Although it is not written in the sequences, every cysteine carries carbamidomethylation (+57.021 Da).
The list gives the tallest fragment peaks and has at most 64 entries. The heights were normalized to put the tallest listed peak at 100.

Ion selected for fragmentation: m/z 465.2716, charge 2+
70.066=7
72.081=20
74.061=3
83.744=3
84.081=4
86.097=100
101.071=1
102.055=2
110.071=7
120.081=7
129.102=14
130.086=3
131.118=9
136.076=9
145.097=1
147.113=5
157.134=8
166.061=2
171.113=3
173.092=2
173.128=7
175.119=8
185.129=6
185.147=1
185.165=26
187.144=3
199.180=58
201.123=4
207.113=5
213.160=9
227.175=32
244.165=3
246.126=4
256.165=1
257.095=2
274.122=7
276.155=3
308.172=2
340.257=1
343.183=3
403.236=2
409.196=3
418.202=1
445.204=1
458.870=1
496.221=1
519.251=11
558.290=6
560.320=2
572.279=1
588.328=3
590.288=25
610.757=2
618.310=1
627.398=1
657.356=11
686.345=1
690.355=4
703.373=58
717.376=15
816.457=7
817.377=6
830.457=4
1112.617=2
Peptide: ILLATNER (confidence 90%)
Theoretical neutral mass: 928.5342 Da | Precursor error: -5.9 ppm | Matched intensity: 58% | Backbone bonds with an ion: 6 of 7 | Order taken from the database: N6-E7
Annotation: {"175.119": "y1", "418.202": "y3", "519.251": "y4", "590.288": "y5", "703.373": "y6", "816.457": "y7", "227.175": "b2", "340.257": "b3", "572.279": "y5-H2O", "686.345": "y6-NH3", "343.183": "y6-H2O++", "199.180": "a2", "145.097": "AT-CO internal", "157.134": "LA-CO internal", "173.092": "AT internal", "185.129": "LA internal", "74.061": "Imm-T", "86.097": "Imm-L/I", "102.055": "Imm-E"}

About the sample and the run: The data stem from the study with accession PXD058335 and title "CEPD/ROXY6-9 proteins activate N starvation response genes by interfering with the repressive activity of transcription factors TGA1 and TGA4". The sample was prepared from Arabidopsis thaliana. Recorded for this sample: strain: Col-0; material: root; treatment: biotin 150 µM, 1 h; extract: streptavidin pull-down of biotinylated proteins. The sample was digested using trypsin. For these measurements the instrument was Q Exactive HF. Charge deconvolution was applied to those fragments whose charge was readable.